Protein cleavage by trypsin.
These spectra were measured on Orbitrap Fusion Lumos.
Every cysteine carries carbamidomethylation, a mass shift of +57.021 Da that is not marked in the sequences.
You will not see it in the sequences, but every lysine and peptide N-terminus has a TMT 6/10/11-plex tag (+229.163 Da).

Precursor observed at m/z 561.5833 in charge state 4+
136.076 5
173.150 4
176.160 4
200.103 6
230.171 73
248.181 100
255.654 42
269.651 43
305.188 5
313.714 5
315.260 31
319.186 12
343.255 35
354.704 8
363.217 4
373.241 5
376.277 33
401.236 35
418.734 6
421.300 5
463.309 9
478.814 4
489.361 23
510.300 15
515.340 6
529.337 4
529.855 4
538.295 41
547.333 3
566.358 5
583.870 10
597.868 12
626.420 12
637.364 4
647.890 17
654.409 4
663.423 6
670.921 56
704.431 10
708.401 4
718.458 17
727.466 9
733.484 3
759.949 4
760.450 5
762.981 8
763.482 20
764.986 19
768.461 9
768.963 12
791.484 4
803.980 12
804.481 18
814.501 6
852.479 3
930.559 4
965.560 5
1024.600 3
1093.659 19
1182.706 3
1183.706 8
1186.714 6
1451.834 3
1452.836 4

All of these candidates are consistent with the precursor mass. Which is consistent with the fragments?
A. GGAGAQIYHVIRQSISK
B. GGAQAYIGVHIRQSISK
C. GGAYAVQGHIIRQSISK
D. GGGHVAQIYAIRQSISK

D, i.e. GGGHVAQIYAIRQSISK. Ion matches (b and y): 5 for A, 5 for B, 5 for C and 18 for D.

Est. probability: 0.99
Fragment assignments: 376.28 y1, 463.31 y2, 663.42 y4, 791.48 y5, 566.36 y8++, 647.89 y9++, 704.43 y10++, 768.46 y11++, 803.98 y12++, 401.24 b3, 538.30 b4, 269.65 b4++, 637.36 b5, 319.19 b5++, 708.40 b6, 354.70 b6++, 418.73 b7++, 1452.84 b12, 930.56 y6-NH3, 759.95 y11-NH3++, 373.24 a3, 510.30 a4, 136.08 imm Y, 230.17 intact tag, 760.45 y11-NH3++ M+1, 768.96 y11++ M+1, 804.48 y12++ M+1